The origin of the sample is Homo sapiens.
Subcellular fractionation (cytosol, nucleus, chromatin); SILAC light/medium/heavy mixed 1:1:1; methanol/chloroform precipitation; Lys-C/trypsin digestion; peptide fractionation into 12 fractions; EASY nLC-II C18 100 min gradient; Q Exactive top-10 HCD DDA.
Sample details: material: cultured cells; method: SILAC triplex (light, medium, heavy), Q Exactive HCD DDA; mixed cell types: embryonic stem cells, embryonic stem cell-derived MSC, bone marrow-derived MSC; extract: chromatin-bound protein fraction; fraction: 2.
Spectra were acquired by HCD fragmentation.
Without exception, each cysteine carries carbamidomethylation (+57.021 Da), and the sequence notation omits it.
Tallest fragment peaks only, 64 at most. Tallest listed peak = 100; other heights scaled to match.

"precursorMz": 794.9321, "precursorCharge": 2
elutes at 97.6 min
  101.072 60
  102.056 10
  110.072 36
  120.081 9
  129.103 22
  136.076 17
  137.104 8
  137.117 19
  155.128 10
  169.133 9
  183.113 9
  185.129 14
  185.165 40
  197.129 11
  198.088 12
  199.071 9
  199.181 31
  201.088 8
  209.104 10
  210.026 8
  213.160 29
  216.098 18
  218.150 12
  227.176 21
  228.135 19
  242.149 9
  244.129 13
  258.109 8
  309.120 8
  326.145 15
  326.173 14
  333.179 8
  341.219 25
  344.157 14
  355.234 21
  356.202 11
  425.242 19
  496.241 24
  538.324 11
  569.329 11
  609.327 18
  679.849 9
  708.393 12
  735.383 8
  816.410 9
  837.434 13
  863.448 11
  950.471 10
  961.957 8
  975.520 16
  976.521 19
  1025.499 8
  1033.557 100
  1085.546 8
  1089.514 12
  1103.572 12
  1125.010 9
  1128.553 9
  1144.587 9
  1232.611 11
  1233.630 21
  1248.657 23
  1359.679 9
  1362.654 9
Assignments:
101.072 Imm-Q
102.056 Imm-E
129.103 y1-H2O
136.076 Imm-Y
185.165 a2
213.160 b2
218.150 y2
326.145 int(QSQ-H2O)
326.173 int(PVE)
333.179 y3
341.219 b3
344.157 int(QSQ)
425.242 int(PVEV)
496.241 y4
538.324 int(PVEVI)
609.327 y5
679.849 y12-H2O^2
708.393 y6
837.434 y7
1033.557 y9
1144.587 y10-NH3
1248.657 y11
1359.679 y12-NH3
ID: IVQSQPVEVIYDAK (99%)
Modifications: none | Monoisotopic mass: 1587.8508 Da | Precursor error: -0.7 ppm | Matched intensity: 49% | Bond coverage: 9 of 13 | Protein: Intermembrane lipid transfer protein VPS13C (VPS13C, Q709C8) | Location: 626-639 | Precursor neutral mass: 1587.850 Da